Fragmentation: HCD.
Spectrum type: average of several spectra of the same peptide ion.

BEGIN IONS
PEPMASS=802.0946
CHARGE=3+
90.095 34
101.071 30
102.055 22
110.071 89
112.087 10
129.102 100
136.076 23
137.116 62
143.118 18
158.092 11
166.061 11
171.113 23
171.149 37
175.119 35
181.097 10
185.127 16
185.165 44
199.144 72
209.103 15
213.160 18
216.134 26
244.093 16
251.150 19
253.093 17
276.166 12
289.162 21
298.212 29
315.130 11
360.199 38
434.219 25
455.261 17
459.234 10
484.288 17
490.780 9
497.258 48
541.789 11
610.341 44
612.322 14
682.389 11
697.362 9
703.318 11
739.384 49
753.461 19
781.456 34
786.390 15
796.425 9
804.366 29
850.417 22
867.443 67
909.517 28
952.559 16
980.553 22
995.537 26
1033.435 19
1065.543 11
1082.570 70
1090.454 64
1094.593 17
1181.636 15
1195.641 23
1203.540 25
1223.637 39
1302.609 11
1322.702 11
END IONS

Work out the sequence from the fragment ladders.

Precursor m/z 802.0946, charge 3+, neutral mass 2403.262 Da.

y series read C-terminus first; origin at water plus a proton (19.018):
y1 175.119: +156.101 = R
y(n) 289.162: +114.043 = tentatively N, or G + G
y(n) 360.199: +71.037 = A
y(n) 497.258: +137.059 = H
y(n) 610.341: +113.083 = L/I
y(n) 739.384: +129.043 = E
y(n) 867.443: +128.059 = Q
y(n) 995.537: +128.094 = K
y(n) 1082.570: +87.033 = S
y(n) 1181.636: +99.066 = V
Between the last y ion and the whole peptide (MH+): 1222.63 = an unassigned stretch

The b ions, taken from the N-terminus, build up from a proton (1.007):
b2 213.160: +212.153 = perhaps L/I + V (order unknown)
b4 484.288: +271.128 = perhaps D + R (order unknown)
b6 682.389: +198.101 = perhaps P + T (order unknown)
b7 781.456: +99.067 = V
b8 909.517: +128.061 = Q
b9 980.553: +71.036 = A
b10 1094.593: +114.040 = N
b11 1223.637: +129.044 = E
b12 1322.702: +99.065 = V

The steps fix [212.153][271.128][198.101]VQANEVSKQELHA[114.043]R, where a mass stands for residues that they leave open. Each L may be isoleucine.

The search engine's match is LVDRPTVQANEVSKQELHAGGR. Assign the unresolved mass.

212.153: LV, 212.152 by calculation
271.128: DR, 271.128 by calculation
198.101: PT, 198.100 by calculation
114.043: GG, 114.043 by calculation
Calculated mass 2403.262 Da; observed 2403.262 Da.

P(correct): 0.99
What each peak is:
- imm(H), 110.07
- y10, 1082.57
- y8, 867.44
- y7, 739.38
- y5, 497.26
- a2, 185.17
- y6, 610.34
- b11, 1223.64
- y4, 360.20
- y1, 175.12
- b7, 781.46
- imm(Q), 101.07
- b8, 909.52
- int(SK), 216.13
- y9, 995.54
- a11, 1195.64
- y8-NH3, 850.42
- b9, 980.55
- imm(E), 102.06
- y3, 289.16
- int(LH), 251.15
- a7, 753.46
- b2, 213.16
- b10, 1094.59
- b8++, 455.26
- b4, 484.29
- a9, 952.56
- int(NE), 244.09
- int(HA), 209.10
- y11, 1181.64
- b11++, 612.32
- y10-NH3, 1065.54
- b12, 1322.70
- b6, 682.39
- y1-NH3, 158.09
- int(ANE), 315.13
- y10++, 541.79
- imm(R-NH3), 112.09
- p-NH3+++, 796.43
- b9++, 490.78